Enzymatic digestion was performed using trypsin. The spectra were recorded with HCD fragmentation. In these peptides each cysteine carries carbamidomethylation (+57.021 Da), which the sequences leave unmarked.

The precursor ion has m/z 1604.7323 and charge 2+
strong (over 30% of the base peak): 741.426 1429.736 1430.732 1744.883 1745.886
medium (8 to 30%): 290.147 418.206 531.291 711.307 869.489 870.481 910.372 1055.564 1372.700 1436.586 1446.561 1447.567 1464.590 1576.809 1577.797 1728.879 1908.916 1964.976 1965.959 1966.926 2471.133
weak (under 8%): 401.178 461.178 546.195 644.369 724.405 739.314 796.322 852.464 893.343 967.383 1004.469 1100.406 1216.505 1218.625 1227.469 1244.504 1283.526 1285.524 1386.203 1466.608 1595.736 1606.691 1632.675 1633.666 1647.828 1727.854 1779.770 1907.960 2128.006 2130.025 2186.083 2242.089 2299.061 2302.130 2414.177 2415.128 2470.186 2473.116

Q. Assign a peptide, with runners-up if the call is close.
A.
1. PSYGGGGYGNGGGYGYPAFGPGYWQPLIQDR [99%]

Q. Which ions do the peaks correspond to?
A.
| m/z | ion |
|---|---|
| 290.147 | y2 |
| 418.206 | y3 |
| 531.291 | y4 |
| 644.369 | y5 |
| 741.426 | y6 |
| 869.489 | y7 |
| 1055.564 | y8 |
| 1218.625 | y9 |
| 1372.700 | y11 |
| 1429.736 | y12 |
| 1576.809 | y13 |
| 1647.828 | y14 |
| 1744.883 | y15 |
| 1907.960 | y16 |
| 1964.976 | y17 |
| 2128.006 | y18 |
| 2242.089 | y20 |
| 2299.061 | y21 |
| 2470.186 | y23 |
| 739.314 | b8 |
| 796.322 | b9 |
| 910.372 | b10 |
| 967.383 | b11 |
| 1244.504 | b14 |
| 1464.590 | b16 |
| 1632.675 | b18 |
| 1779.770 | b19 |
| 401.178 | y3-NH3 |
| 724.405 | y6-NH3 |
| 852.464 | y7-NH3 |
| 1727.854 | y15-NH3 |
| 893.343 | b10-NH3 |
| 1227.469 | b14-NH3 |
| 1283.526 | b15-H2O |
| 1446.561 | b16-H2O |
| 1447.567 | b16-NH3 |
| 711.307 | a8 |
| 1216.505 | a14 |
| 1436.586 | a16 |
| 1595.736 | prec-H2O²⁺ |
| 1430.732 | y12+i |
| 1633.666 | b18+i |
| 1745.886 | y15+i |

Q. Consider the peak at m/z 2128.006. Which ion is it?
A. What appears at m/z 2128.006 is y18, namely the last 18 residues (YGYPAFGPGYWQPLIQDR), charge 1+.

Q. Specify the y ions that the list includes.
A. y2, y3, y4, y5, y6, y7, y8, y9, y11, y12, y13, y14, y15, y16, y17, y18, y20, y21 and y23.